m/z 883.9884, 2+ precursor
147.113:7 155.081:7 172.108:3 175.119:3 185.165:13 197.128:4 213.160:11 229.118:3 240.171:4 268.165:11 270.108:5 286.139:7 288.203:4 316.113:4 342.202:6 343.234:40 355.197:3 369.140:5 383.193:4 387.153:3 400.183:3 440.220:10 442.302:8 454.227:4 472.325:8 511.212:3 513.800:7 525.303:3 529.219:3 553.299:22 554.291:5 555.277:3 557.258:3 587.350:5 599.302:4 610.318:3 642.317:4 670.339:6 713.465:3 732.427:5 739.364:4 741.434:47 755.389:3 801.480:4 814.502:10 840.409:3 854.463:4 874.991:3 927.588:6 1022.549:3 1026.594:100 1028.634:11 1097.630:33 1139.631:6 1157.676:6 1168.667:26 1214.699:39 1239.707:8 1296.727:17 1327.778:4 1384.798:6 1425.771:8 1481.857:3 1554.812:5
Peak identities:
- 175.119: y1
- 288.203: y2
- 472.325: y4
- 587.350: y5
- 801.480: y7
- 1026.594: y9
- 513.800: y9^2+
- 1097.630: y10
- 1168.667: y11
- 1239.707: y12
- 1296.727: y13
- 1425.771: y14
- 1554.812: y15
- 213.160: b2
- 342.202: b3
- 599.302: b6
- 670.339: b7
- 185.165: a2
- 229.118: internal VE
- 316.113: internal EEG
- 387.153: internal EEGA
- 555.277: internal PQTID
Peptide: LVEEGAAAPQTIDAILR
Confidence in the match: 99%
Modified residues: none | Formula: C77H131N21O26 | Matched intensity: 45% | Protein: 3-hydroxyacyl-CoA dehydrogenase (Pden_0197, A1AYG9) | Residues: 207-223 | Precursor neutral mass: 1765.962 Da | Order taken from the database: L1-V2, P9-Q10, T11-I12, A14-I15
Looks chimeric with: IGDPGIGETLTATVVPVK/2 at m/z 884.00, with y1 147.113, b3 286.139, y3 343.234, b4 383.193, y4 442.302, b6 553.299, b7 610.318, b8 739.364, y8 814.502, b9 840.409, y9 927.588, y10 1028.634, y11 1157.676, y12 1214.699, y13 1327.778, y14 1384.798, y15 1481.857

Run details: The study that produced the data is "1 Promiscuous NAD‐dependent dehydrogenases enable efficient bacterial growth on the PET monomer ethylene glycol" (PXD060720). Biological source: Paracoccus denitrificans SD1. The sample: material: cells. Proteins were cut into peptides with trypsin. Instrument: Orbitrap Exploris 480 (fragmentation by HCD).